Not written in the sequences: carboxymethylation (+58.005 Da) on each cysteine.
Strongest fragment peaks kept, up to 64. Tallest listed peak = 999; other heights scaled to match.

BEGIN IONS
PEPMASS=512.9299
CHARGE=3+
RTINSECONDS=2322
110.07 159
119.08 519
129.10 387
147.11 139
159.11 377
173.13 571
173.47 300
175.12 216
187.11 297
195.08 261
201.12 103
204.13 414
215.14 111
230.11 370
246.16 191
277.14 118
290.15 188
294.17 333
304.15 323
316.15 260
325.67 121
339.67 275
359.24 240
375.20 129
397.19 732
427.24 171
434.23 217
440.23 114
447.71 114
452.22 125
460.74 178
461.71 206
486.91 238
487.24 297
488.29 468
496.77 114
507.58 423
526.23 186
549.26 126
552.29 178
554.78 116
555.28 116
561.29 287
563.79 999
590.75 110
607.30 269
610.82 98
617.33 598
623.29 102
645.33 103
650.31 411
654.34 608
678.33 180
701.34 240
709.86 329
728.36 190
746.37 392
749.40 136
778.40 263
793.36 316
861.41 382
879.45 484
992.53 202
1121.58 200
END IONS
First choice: TQSVEITKTDTEGK (very strong, 99%)
Modified residues: none
Monoisotopic mass: 1535.7679 Da
Mass error: -0.0 ppm
Matched intensity: 32%
Bonds covered: 11 of 13
Protein match: CD2-associated protein (CD2AP, Q9Y5K6)
Protein positions: 254-267
Organism: Homo sapiens
Measured neutral mass: 1535.768 Da
Ion assignments: y1 at 147.11, y2 at 204.13, y4 at 434.23, y5 at 549.26, y6 at 650.31, y7 at 778.40, y8 at 879.45, y8++ at 440.23, y9 at 992.53, y9++ at 496.77, y10 at 1121.58, y10++ at 561.29, y11++ at 610.82, y12++ at 654.34, b2 at 230.11, b10++ at 552.29, y1-H2O at 129.10, y2-NH3 at 187.11, y3-NH3 at 316.15, y12-H2O++ at 645.33, y13-NH3++ at 709.86
Probable second peptide in the scan: HRPSEADEEELAR/3 at m/z 513.58, with y1 at 175.12, y2 at 246.16, b2 at 294.17, y3 at 359.24, y4 at 488.29, b5 at 607.30, y5 at 617.33, b6 at 678.33, y6 at 746.37, b7 at 793.36

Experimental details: In terms of species, the sample is from Homo sapiens. BioID proximity labelling in immortalized human podocytes with BirA-tagged RhoA, Rac1 and Cdc42 baits. Baits cover wild-type, nucleotide-free and constitutively active forms to map interactors of each nucleotide state. Recorded for this sample: material: immortalized podocytes, streptavidin pulldown; treatment: BioID bait Cdc42; genotype: wild type. Enzyme used for proteolysis: trypsin. MS instrument: Orbitrap Fusion.